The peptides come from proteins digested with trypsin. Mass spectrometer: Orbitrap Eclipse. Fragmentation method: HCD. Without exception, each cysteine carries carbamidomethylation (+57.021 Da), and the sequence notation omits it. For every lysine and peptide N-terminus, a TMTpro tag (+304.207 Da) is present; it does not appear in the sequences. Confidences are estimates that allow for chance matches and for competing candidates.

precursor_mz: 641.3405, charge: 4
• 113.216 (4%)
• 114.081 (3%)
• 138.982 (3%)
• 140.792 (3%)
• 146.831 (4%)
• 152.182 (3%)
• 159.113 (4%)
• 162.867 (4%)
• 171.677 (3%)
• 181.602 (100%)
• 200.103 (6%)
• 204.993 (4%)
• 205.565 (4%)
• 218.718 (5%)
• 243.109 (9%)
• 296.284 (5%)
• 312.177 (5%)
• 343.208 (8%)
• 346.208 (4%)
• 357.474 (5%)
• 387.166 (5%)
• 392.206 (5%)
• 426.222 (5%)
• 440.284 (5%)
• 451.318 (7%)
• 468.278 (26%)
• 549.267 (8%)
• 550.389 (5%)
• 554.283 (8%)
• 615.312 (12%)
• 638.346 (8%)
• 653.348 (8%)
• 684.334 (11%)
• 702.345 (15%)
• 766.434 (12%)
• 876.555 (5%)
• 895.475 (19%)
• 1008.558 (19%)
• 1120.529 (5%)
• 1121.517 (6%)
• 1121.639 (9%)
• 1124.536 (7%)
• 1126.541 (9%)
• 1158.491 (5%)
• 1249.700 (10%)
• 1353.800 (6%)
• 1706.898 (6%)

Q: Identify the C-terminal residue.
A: Arginine (R).

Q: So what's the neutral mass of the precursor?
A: 2561.333 Da, the result of (m/z minus 1.00728) times 4.

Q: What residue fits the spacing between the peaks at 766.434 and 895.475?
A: The gap is 129.041, which matches glutamate (E), residue mass 129.043.

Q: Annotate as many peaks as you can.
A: 312.177 -> y2 +HR, 426.222 -> y3 +N, 554.283 -> y4 +Q, 653.348 -> y5 +V, 766.434 -> y6 +I, 895.475 -> y7 +E, 1008.558 -> y8 +L, 1121.639 -> y9 +L, 1249.700 -> y10 +Q, 468.278 -> b1 +Y, 615.312 -> b2 +M[+15.9949], 702.345 -> b3 +S, 638.346 -> b3-CH4SO, 684.334 -> b3-H2O, 440.284 -> a1

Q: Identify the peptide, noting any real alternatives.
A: {"YM[+15.9949]SVNQAAQQLLEIVQNHR": "99%"}

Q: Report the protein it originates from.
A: Diphthine methyl ester synthase (Dph5, Q9CWQ0), residues 187 to 205.

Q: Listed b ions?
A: b1, b2 and b3.

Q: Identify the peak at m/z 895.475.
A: Ion: y7. m/z: 895.475. Corresponds to the last 7 residues (EIVQNHR), charge 1+.

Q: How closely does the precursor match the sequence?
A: Computed m/z 641.3409, giving -0.6 ppm error.